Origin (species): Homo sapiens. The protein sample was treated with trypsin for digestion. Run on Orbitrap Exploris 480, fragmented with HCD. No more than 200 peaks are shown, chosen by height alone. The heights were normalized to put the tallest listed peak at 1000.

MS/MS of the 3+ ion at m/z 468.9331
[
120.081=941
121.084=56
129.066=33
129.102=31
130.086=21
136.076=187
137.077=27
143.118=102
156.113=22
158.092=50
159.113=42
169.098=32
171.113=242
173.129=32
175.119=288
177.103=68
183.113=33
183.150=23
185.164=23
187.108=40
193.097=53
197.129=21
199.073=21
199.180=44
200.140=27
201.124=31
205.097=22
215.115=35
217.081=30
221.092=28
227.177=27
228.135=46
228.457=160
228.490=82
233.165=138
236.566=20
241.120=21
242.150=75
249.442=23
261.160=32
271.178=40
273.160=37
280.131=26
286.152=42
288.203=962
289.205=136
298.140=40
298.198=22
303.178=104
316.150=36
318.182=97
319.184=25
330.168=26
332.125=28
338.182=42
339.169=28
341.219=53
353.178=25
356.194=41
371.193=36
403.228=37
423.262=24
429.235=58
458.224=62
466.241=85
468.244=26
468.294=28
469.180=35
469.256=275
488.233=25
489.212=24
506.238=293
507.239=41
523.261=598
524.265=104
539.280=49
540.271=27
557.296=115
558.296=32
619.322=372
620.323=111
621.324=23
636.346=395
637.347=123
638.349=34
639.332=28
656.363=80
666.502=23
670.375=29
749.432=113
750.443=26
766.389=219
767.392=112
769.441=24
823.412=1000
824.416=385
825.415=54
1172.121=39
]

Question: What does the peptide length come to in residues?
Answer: Peptide length = 13 residues.

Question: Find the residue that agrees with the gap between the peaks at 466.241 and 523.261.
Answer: Measured gap 57.020 versus residue mass 57.021: a match to glycine (G).

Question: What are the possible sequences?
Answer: VSELQVLLGYAGR - 0.99

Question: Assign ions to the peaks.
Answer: y1 = 175.119, y3 = 303.178, y4 = 466.241, y5 = 523.261, y6 = 636.346, y7 = 749.432, b2 = 187.108, b3 = 316.150, b4 = 429.235, b5 = 557.296, b6 = 656.363, b7 = 769.441, y1-NH3 = 158.092, y2-NH3 = 215.115, y3-NH3 = 286.152, y5-NH3 = 506.238, y6-NH3 = 619.322, b2-H2O = 169.098, b3-H2O = 298.140, b5-H2O = 539.280, b5-NH3 = 540.271, b6-NH3 = 639.332, a2 = 159.113, int. SEL = 330.168, int. LQV = 341.219, int. ELQ = 371.193, int. SELQ = 458.224, imm Y = 136.076, y5-NH3 iso1 = 507.239, y5 iso1 = 524.265, b5 iso1 = 558.296, y6-NH3 iso1 = 620.323, y6-NH3 iso2 = 621.324, y6 iso1 = 637.347, y6 iso2 = 638.349